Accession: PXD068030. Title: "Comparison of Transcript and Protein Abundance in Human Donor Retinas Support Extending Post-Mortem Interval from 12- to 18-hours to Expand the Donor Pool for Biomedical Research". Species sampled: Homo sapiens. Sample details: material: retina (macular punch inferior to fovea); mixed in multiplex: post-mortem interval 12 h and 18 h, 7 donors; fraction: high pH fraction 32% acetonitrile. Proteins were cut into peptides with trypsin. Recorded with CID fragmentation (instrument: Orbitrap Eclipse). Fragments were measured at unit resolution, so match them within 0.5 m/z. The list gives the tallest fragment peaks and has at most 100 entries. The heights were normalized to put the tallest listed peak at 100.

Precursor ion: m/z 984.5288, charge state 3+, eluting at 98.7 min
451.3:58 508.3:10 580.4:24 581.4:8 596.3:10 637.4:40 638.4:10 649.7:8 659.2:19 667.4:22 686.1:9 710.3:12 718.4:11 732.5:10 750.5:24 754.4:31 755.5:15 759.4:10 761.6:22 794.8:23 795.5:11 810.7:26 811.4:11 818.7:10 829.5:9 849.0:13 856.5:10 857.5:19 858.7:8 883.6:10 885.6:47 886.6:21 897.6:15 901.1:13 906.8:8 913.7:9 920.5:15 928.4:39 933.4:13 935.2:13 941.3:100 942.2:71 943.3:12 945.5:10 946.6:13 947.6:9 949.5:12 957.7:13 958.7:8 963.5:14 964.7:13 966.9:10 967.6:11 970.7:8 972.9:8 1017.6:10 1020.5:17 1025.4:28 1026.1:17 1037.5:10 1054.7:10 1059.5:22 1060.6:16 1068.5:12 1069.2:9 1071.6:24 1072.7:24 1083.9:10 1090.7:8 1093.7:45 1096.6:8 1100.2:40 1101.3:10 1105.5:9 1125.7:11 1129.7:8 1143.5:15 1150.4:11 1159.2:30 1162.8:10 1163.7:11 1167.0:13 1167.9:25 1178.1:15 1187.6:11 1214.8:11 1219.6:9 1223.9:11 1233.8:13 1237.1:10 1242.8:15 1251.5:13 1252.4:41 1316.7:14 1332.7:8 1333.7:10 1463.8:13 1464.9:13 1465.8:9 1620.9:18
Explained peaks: {"451.3": "y1", "580.4": "y2", "581.4": "y2 13C", "667.4": "y3", "732.5": "b10²⁺", "754.4": "y4", "755.5": "y4 13C", "810.7": "b12²⁺", "885.6": "y5", "886.6": "y5 13C", "928.4": "b6-H2O", "941.3": "b14²⁺", "946.6": "b6", "947.6": "b6 13C", "967.6": "y6-NH3", "1071.6": "y7", "1090.7": "b17-H2O²⁺", "1167.9": "y18²⁺", "1187.6": "b8", "1316.7": "b9", "1332.7": "y9", "1463.8": "b10", "1464.9": "b10 13C"}
Interpretation: [TMTpro]-LISEAQIQEFGVNFSVMSSEK[TMTpro] - almost certain
Modified residues: a TMTpro tag on the N-terminus and a TMTpro tag on K21
Formula: C119[13C]14H213N27[15N]4O41S
Monoisotopic mass: 2950.5607 Da
Precursor error: +1.3 ppm
Bonds covered: 12 of 20
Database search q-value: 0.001